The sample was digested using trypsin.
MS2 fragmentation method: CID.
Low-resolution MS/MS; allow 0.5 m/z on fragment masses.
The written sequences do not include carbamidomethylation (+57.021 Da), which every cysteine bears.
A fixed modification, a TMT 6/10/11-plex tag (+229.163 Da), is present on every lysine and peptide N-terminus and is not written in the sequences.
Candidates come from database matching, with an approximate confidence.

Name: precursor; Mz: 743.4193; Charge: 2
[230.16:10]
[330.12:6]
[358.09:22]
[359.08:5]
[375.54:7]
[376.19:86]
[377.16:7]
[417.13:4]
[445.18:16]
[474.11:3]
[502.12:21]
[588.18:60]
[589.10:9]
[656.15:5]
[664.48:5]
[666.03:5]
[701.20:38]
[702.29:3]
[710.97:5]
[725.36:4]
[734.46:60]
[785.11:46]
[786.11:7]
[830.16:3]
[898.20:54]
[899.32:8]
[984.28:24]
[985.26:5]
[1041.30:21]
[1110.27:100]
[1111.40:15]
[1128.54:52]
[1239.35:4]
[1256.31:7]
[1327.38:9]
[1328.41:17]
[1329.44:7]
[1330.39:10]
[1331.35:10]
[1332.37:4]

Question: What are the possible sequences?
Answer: QSGPGELPDK - 0.99

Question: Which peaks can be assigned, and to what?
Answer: y1 376.19; y3 588.18; y4 701.20; y5 830.16; y7 984.28; y8 1041.30; y9 1128.54; b1 358.09; b2 445.18; b3 502.12; b5 656.15; b6 785.11; b7 898.20; b9 1110.27; a1 330.12; a2 417.13; p-H2O^2 734.46; y1 iso1 377.16; y3 iso1 589.10; y4 iso1 702.29; b6 iso1 786.11; b7 iso1 899.32; y7 iso1 985.26; b9 iso1 1111.40

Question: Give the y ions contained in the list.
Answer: y1, y3, y4, y5, y7, y8 and y9.